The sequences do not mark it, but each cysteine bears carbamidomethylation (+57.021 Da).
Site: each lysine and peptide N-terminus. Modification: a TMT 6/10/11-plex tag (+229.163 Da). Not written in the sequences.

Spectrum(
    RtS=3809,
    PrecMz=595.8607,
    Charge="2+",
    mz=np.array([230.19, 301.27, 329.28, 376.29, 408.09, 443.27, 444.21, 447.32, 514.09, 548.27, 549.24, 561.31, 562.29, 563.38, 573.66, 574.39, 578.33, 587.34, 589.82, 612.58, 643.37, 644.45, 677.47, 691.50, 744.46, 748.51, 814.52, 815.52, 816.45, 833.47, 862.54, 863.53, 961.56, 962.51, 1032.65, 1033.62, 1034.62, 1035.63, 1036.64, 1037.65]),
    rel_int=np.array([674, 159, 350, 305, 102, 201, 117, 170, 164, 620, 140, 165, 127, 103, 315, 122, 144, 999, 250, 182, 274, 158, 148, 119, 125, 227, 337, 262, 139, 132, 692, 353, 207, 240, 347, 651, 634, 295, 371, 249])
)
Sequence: VNAETAK
Assignment confidence: confident, 99%
Not ruled out: n/a
Explained intensity: 42% | Bond coverage: 6 of 6 | From protein: Rho GTPase-activating protein 21 (ARHGAP21, Q5T5U3) | Protein positions: 1788-1794 | Precursor neutral mass: 1189.707 Da
Fragment assignments:
mz,ion
301.27,a1
329.28,b1
376.29,y1
443.27,b2
447.32,y2
548.27,y3
549.24,y3+i
587.34,prec-18^2
643.37,b4
677.47,y4
744.46,b5
748.51,y5
862.54,y6
863.53,y6+i

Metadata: The material is from Homo sapiens. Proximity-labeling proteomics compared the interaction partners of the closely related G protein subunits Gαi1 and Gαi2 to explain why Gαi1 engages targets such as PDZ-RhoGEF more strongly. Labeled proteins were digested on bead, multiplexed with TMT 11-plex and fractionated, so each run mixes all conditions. Protease used: trypsin. How were the spectra acquired? On Orbitrap Fusion, using CID. Fragments were measured at unit resolution, so match them within 0.5 m/z.